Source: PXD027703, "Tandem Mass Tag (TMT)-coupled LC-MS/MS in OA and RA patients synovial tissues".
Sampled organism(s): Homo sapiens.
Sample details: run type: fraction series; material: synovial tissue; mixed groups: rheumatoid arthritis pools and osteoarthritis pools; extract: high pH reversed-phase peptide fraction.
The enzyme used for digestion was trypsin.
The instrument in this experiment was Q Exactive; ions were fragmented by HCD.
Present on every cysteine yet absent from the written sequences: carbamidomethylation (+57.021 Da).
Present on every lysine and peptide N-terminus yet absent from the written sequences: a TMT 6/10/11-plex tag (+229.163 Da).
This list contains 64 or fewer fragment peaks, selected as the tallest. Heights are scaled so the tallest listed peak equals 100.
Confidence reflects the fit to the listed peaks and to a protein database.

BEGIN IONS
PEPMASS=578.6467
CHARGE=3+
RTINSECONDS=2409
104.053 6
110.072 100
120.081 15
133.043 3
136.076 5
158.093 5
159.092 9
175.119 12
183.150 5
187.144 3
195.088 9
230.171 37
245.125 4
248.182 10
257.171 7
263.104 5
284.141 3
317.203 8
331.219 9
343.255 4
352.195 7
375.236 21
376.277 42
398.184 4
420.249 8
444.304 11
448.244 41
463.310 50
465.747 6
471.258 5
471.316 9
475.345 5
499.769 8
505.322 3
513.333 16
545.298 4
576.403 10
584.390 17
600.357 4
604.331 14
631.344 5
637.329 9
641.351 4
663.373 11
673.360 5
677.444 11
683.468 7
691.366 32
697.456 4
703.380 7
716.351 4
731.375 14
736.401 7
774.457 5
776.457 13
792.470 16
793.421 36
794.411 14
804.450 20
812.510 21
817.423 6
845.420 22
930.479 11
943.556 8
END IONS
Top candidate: TLCSLHGVFDLSR - 0.99
Molecular formula: C73[13C]4H125N20[15N]O22S
Precursor error: +2.8 ppm
Matched intensity: 47%
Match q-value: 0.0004
Protein: Tenascin-X (TNXB, P22105)
Taxon: Homo sapiens
Neutral mass: 1732.918 Da
Explained peaks:
mz,ion
110.07,immonium H
120.08,immonium F
133.04,immonium C(cam)
158.09,y1-NH3
175.12,y1
230.17,intact tag
245.13,y2-NH3
331.22,b1
375.24,y3
444.30,b2
465.75,y8++
471.26,b6++
499.77,b7++
604.33,b3
637.33,y5
663.37,a4
673.36,b4-H2O
691.37,b4
736.40,y6
776.46,a5
793.42,y7
804.45,b5
930.48,y8